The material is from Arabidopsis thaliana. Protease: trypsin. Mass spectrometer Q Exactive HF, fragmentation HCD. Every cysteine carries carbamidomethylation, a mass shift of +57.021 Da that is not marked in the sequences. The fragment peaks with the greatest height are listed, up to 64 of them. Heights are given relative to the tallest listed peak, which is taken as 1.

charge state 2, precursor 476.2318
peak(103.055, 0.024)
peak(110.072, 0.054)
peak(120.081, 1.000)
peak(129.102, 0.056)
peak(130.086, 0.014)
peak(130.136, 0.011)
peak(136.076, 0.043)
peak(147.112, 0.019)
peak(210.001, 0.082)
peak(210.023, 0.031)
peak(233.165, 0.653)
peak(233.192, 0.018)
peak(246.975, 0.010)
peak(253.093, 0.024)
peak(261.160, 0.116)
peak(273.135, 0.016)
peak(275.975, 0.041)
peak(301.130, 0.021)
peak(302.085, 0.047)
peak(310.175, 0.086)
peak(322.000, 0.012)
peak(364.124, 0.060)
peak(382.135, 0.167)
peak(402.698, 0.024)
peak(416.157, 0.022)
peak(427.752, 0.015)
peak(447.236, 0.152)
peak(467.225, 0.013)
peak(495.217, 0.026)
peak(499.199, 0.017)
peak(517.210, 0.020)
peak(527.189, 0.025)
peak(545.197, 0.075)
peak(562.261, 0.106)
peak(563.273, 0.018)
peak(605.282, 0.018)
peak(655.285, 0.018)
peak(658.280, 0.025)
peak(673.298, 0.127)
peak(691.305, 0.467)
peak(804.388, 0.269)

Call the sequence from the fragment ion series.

Precursor (2+) at m/z 476.2318: neutral mass 950.449 Da.

y series, C-terminal residue first, counted from water plus a proton (19.018):
y1 147.112: +128.094 = K
y2 310.175: +163.063 = Y
y3 447.236: +137.061 = H
y4 562.261: +115.025 = D
y5 691.305: +129.044 = E
y6 804.388: +113.083 = L/I
Taking the last y ion from MH+ leaves 147.07 = F

Matched peptide: FLEDHYK. Calculated mass: 950.450 Da. The steps do not tell L from I, so the letters chosen there are not shown by the ladders.

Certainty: 99%
Fragment annotation: 110.072 immonium H, 120.081 immonium F, 129.102 y1-H2O, 130.086 y1-NH3, 136.076 immonium Y, 147.112 y1, 233.165 a2, 253.093 int DH, 261.160 b2, 273.135 int HY-CO, 301.130 int HY, 310.175 y2, 364.124 int EDH-H2O, 382.135 int EDH, 402.698 y6++, 416.157 int DHY, 447.236 y3, 467.225 parent-H2O++, 495.217 int LEDH, 545.197 int EDHY, 562.261 y4, 673.298 y5-H2O, 691.305 y5, 804.388 y6